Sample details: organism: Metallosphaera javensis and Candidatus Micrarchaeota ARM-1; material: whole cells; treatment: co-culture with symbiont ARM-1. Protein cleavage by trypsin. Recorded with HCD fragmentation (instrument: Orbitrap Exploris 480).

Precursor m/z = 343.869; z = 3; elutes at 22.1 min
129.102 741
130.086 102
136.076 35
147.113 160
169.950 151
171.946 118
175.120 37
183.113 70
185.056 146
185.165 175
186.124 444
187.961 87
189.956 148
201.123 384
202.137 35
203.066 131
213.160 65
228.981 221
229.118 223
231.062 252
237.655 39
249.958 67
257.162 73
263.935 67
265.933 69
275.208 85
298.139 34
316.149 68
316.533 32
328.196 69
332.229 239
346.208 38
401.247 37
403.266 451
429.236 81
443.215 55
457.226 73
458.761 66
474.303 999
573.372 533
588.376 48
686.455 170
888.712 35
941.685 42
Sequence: IDDIVAAGKK
Estimated probability: 50%
Competing matches: IDDLVAAGKK (50%)
Mass alone cannot separate the I and L versions.
Precursor neutral mass: 1028.585 Da
Peak identities (first sequence): 129.102 y1-H2O, 130.086 y1-NH3, 147.113 y1, 185.165 internal-IV-CO, 186.124 internal-GK, 201.123 a2, 202.137 y4++, 203.066 internal-DD-CO, 213.160 internal-IV, 229.118 b2, 231.062 internal-DD, 237.655 y5++, 257.162 internal-AGK, 275.208 y2, 316.149 a3, 328.196 internal-AAGK, 332.229 y3, 401.247 y8++, 403.266 y4, 429.236 a4, 443.215 internal-DDIV, 457.226 b4, 458.761 y9++, 474.303 y5, 573.372 y6, 686.455 y7